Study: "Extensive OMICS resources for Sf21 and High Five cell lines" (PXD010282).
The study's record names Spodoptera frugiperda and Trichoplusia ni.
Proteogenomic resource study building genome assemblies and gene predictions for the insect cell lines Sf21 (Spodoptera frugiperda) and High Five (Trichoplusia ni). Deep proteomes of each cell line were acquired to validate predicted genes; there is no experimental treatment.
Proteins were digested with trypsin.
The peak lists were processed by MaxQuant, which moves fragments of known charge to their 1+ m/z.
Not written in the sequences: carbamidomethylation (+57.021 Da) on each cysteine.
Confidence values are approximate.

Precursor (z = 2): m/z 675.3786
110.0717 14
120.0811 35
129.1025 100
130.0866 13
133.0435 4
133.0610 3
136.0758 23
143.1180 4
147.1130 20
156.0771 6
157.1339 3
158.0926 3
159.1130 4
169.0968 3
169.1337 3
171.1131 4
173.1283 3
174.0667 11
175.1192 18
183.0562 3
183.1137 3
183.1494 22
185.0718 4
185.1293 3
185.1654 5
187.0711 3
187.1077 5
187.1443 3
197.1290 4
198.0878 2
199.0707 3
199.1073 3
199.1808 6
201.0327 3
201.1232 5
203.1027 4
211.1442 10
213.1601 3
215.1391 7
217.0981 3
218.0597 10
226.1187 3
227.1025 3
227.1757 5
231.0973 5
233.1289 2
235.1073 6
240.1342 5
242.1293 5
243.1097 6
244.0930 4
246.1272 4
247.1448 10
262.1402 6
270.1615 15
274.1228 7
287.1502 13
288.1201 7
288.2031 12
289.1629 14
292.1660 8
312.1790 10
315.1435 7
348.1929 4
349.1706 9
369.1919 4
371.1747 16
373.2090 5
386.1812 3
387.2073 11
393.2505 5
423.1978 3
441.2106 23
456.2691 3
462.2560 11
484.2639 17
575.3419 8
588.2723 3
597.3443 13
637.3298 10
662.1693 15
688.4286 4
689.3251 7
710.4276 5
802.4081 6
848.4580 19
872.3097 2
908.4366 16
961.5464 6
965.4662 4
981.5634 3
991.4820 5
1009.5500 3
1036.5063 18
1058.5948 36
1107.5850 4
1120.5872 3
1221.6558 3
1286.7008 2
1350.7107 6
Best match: KYPICIILSDK (near certain)
Monoisotopic mass: 1348.7425 Da | Precursor error: +0.1 ppm | Cleavages seen: 10 of 10 | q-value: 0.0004 | Observed mass: 1348.743 Da
Matched peaks:
129.1025,y1-H2O
130.0866,y1-NH3
133.0435,imm C(cam)
136.0758,imm Y
147.1130,y1
262.1402,y2
292.1660,b2
349.1706,y3
462.2560,y4
575.3419,y5
688.4286,y6
848.4580,y7
961.5464,y8
1058.5948,y9
1221.6558,y10